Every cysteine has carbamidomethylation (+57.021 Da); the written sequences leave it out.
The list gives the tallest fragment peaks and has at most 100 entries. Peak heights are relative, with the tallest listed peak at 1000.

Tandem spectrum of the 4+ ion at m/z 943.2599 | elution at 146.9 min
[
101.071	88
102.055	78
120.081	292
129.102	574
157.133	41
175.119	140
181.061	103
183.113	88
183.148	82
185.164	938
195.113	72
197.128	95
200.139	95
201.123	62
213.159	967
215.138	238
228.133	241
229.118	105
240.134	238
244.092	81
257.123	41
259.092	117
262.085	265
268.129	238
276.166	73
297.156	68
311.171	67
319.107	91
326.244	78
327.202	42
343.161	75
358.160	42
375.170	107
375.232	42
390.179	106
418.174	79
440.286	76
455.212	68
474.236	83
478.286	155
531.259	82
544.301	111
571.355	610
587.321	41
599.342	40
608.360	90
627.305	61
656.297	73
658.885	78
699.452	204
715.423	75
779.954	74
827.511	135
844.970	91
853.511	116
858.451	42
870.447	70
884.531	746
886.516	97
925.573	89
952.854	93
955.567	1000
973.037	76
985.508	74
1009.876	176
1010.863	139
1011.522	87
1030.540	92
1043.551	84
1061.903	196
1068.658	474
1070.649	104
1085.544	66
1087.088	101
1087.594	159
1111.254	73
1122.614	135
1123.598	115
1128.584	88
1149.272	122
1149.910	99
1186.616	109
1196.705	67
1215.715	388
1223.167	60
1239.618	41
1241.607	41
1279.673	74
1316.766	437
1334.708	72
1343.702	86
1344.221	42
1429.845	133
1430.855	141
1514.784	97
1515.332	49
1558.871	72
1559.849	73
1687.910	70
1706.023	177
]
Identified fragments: 175.119 y(1)+ +R, 276.166 y(2)+ +T, 375.232 y(3)+ +V, 571.355 y(5)+ +PV, 699.452 y(6)+ +K, 827.511 y(7)+ +Q, 884.531 y(8)+ +G, 955.567 y(9)+ +A, 478.286 y(9)++, 1068.658 y(10)+ +I, 1215.715 y(11)+ +F, 608.360 y(11)++, 1316.766 y(12)+ +T, 658.885 y(12)++, 1429.845 y(13)+ +L, 715.423 y(13)++, 1558.871 y(14)+ +E, 779.954 y(14)++, 1687.910 y(15)+ +E, 973.037 y(18)++ +SAV, 1030.540 y(19)++ +D, 1087.088 y(20)++ +I, 1122.614 y(21)++ +A, 1009.876 y(29)+++, 1061.903 y(31)+++ +GV, 1186.616 y(34)+++ +INM[Oxidation], 213.159 b(2)+ +IV, 326.244 b(3)+ +I, 440.286 b(4)+ +N, 587.321 b(5)+ +M[Oxidation], 1334.708 y(25)-NH3++, 627.305 b(6)-NH3+, 185.164 a(2)+, 183.113 internal VT-H2O, 197.128 internal PV, 200.139 internal AK, 201.123 internal VT, 215.138 internal LT, 228.133 internal IN, 229.118 internal ID, 244.092 internal GDA, 257.123 internal AGQ, 259.092 internal EE, 262.085 internal NM[Oxidation], 319.107 internal NM[Oxidation]G, 327.202 internal VIN, 343.161 internal VGDA, 358.160 internal VEE, 375.170 internal INM[Oxidation], 418.174 internal NM[Oxidation]GV, 474.236 internal VINM[Oxidation], 101.071 Imm-Q, 102.055 Imm-E, 120.081 Imm-F, 1087.594 y(20)++ M+1, 1430.855 y(13)+ M+1
Hits:
1. IVINM[Oxidation]GVGDAVQNAKAIDSAVEELTFIAGQKPVVTR (confidence 99%)
Mods: oxidation on M5
Elemental formula: C165H277N45O53S
Calculated monoisotopic mass: 3769.0084 Da
Mass error: +0.6 ppm
Intensity explained: 71%
Bond coverage: 23 of 35
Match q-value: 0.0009
Observed mass: 3769.010 Da
Order not fixed by the main ion series: I1-V2, G6-V7, G8-K15, S19-V21, P32-V33

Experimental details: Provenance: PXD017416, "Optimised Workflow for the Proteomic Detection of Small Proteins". Organism of origin: Bacillus subtilis subsp. subtilis str. 168. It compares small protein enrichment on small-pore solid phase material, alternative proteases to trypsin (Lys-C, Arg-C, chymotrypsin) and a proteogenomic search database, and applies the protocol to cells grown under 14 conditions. Sample conditions: strain: 168 trp+; material: cells (intracellular proteins); extract: Lys-C digest; method: Q Exactive, HCD. Proteins were digested with trypsin. Peptide fragmentation: HCD.